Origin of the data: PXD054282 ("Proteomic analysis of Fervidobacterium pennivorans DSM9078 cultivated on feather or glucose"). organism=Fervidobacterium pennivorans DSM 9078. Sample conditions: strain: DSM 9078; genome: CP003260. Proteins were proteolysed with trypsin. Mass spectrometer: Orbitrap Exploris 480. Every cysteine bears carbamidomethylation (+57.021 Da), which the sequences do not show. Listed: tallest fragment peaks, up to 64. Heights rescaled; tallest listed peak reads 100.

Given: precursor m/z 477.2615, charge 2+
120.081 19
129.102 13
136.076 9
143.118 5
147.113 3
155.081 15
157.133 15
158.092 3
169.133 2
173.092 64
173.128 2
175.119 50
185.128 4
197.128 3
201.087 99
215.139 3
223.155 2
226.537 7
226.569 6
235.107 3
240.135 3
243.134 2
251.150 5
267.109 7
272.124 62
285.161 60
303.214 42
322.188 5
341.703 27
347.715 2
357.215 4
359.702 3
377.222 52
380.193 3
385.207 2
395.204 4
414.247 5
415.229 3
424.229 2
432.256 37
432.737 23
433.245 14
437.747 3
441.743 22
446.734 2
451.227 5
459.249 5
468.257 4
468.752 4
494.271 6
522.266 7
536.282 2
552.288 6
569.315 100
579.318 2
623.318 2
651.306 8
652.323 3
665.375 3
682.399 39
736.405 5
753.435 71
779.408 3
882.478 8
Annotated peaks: 157.133 internal AL-28; 158.092 y1-17; 173.092 a2; 175.119 y1; 185.128 internal AL; 201.087 b2; 223.155 internal LH-28; 251.150 internal LH; 267.109 internal HE; 272.124 b3; 285.161 y4(2+); 303.214 y2; 322.188 internal ALH; 341.703 y5(2+); 357.215 a4; 377.222 y6(2+); 380.193 internal LHE; 385.207 b4; 395.204 internal HEK; 414.247 y3-18; 415.229 y3-17; 432.256 y3; 432.737 y7-18(2+); 441.743 y7(2+); 451.227 internal EALH; 468.257 p-18(2+); 468.752 p-17(2+); 494.271 a5; 522.266 b5; 552.288 y4-17; 569.315 y4; 623.318 a6; 651.306 b6; 665.375 y5-17; 682.399 y5; 736.405 y6-17; 753.435 y6; 779.408 b7; 882.478 y7
Putative peptide: AEALHEKR - 99%
Mods: none | Formula: C40H68N14O13 | Precursor error: -0.6 ppm | Matched intensity: 87% | Backbone bonds with an ion: 7 of 7 | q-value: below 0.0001 | Protein: Uridine kinase (Ferpe_0373, H9UAH0) | Residues: 270-277 | Measured neutral mass: 952.508 Da | Specificity: one end was not made by the enzyme